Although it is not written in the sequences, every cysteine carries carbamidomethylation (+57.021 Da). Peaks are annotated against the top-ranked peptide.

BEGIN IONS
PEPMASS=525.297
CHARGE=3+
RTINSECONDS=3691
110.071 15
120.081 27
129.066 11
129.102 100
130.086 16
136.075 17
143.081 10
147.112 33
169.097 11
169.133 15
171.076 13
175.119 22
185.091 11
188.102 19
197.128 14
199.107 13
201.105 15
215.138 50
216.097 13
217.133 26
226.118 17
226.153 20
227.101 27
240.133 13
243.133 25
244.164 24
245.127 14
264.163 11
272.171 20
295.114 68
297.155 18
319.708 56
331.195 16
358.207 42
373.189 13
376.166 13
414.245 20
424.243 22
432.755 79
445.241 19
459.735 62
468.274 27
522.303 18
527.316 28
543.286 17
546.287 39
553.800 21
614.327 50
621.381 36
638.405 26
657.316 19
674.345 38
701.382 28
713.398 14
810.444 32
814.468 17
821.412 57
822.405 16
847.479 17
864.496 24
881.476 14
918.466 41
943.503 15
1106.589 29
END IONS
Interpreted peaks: {"175.119": "y1 +R", "272.171": "y2 +P", "414.245": "y4 +AA", "543.286": "y5 +E", "614.327": "y6 +A", "713.398": "y7 +V", "810.444": "y8 +P", "881.476": "y9 +A", "1106.589": "y11 +PQ", "553.800": "y11^2", "243.133": "b2 +LE", "468.274": "b4 +PK", "215.138": "a2", "240.133": "int(AAP)", "297.155": "int(PQA)", "522.303": "int(PKPQA)"}
Assignment: LEPKPQAPVAEAAPR
Certainty: 99%
Modifications: none | Formula: C70H116N20O21 | Calculated mass: 1572.8624 Da | Bonds covered: 10 of 14 | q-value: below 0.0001 | Observed mass: 1572.869 Da | Stretches of unproven order: L1-E2, P3-K4, P5-Q6
Another precursor seems to contribute: MPFQTSPGGK [z=2] - y1 147.112, y4 358.207, b3 376.166, y5 445.241, y6 546.287, y7 674.345, y8 821.412, y9 918.466

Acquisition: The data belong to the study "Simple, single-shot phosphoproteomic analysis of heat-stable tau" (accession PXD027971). Organisms in this study: Macaca mulatta and Rattus norvegicus. Recorded for this sample: material: dorsolateral prefrontal cortex; time: 19.5 years of age; age group: aged, low tau phosphorylation; extract: heat-stable fraction, total lysate (unenriched). Enzymatic digestion was performed using trypsin. Mass spectrometer: Q Exactive.